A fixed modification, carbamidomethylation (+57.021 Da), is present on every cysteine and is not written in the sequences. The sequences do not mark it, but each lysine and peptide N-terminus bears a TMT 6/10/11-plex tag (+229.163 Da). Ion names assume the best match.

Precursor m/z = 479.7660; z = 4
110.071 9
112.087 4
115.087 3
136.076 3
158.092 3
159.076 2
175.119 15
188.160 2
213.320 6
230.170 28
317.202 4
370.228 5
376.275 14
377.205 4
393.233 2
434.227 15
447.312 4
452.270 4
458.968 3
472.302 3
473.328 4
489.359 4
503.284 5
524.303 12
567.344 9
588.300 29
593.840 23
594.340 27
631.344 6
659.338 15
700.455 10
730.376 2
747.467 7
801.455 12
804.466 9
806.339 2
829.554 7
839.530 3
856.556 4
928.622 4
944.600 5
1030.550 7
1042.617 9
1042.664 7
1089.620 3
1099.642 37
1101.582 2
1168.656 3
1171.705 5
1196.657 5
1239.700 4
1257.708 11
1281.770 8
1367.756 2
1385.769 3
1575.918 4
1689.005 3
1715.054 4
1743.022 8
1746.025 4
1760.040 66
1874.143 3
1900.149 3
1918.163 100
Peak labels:
imm. R-NH3	112.087
cleaved tag	230.170
b2-CH4SO	370.228
y1	376.275
b1	377.205
b2	434.227
y2	489.359
a3	503.284
b4-CH4SO	524.303
b4	588.300
y9²⁺	593.840
y9²⁺+i	594.340
a5	631.344
b5	659.338
y4	700.455
b6	730.376
y5-NH3	839.530
y5	856.556
y7	1042.617
y8	1099.642
y9-H2O	1168.656
y10-H2O	1239.700
y10	1257.708
y12-H2O	1367.756
y12	1385.769
Candidate: M(ox)GPGAASGGERPNLK [99%]
Mods: oxidation on M1
Theoretical neutral mass: 1915.0351 Da
Explained intensity: 44%
Backbone bonds with an ion: 12 of 14
Observed mass: 1915.035 Da
Order taken from the database: G9-E10, P12-N13

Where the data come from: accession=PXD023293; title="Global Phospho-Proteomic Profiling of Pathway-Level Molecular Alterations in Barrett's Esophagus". Organism of origin: Homo sapiens. The sample: material: esophageal biopsy; multiplexed: Barrett's esophagus, paired adjacent normal and non-Barrett's control biopsies. Cleaved with trypsin. Acquired on Q Exactive HF-X. Where isotope peaks gave a fragment's charge, it was converted to its singly charged m/z.